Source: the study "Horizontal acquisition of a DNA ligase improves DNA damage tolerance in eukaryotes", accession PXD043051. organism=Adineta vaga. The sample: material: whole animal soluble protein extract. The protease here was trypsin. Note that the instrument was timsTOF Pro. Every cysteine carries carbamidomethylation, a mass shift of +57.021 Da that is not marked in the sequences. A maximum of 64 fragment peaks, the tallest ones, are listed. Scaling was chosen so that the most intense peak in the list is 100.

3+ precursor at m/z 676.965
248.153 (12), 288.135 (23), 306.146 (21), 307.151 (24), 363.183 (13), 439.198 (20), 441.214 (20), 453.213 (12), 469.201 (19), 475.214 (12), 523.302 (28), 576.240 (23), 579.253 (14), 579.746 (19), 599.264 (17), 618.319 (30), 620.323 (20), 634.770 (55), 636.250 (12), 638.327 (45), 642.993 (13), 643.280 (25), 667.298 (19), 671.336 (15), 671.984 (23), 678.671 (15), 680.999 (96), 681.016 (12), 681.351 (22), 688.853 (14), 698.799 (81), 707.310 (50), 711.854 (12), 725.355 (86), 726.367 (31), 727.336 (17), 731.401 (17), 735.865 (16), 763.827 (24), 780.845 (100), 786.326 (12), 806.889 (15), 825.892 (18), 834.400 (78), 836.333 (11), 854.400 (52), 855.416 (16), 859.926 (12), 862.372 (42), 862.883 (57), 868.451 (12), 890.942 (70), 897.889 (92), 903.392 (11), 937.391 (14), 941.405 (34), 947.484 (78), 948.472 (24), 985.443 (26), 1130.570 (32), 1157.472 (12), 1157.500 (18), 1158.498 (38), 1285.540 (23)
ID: FSAYFQQGDMESN[Deamidated]GKYR (confidence 99%)
PTMs: deamidation on N13
Formula: C89H125N23O30S
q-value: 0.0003
Precursor neutral mass: 2027.873 Da
Residues whose order the peaks leave open: G8-D9, G14-R17
Ion assignments:
248.153 12 ?
288.135 23 b3-H2O
306.146 21 b3
307.151 24 ?
363.183 13 y6++
439.198 20 internal YFQ
441.214 20 a4
453.213 12 ?
469.201 19 b4
475.214 12 ?
523.302 28 y4
576.240 23 ?
579.253 14 y10++
579.746 19 ?
599.264 17 ?
618.319 30 ?
620.323 20 ?
634.770 55 y11-NH3++
636.250 12 ?
638.327 45 y5
642.993 13 ?
643.280 25 y11++
667.298 19 ?
671.336 15 ?
671.984 23 ?
678.671 15 ?
680.999 96 ?
681.016 12 ?
681.351 22 ?
688.853 14 ?
698.799 81 y12-NH3++
707.310 50 y12++
711.854 12 ?
725.355 86 y6
726.367 31 ?
727.336 17 ?
731.401 17 ?
735.865 16 ?
763.827 24 ?
780.845 100 y13++
786.326 12 ?
806.889 15 ?
825.892 18 ?
834.400 78 ?
836.333 11 ?
854.400 52 y7
855.416 16 ?
859.926 12 ?
862.372 42 y14++
862.883 57 ?
868.451 12 ?
890.942 70 ?
897.889 92 y15++
903.392 11 ?
937.391 14 ?
941.405 34 y16++
947.484 78 ?
948.472 24 ?
985.443 26 y8
1130.570 32 ?
1157.472 12 b10-H2O
1157.500 18 y10
1158.498 38 ?
1285.540 23 y11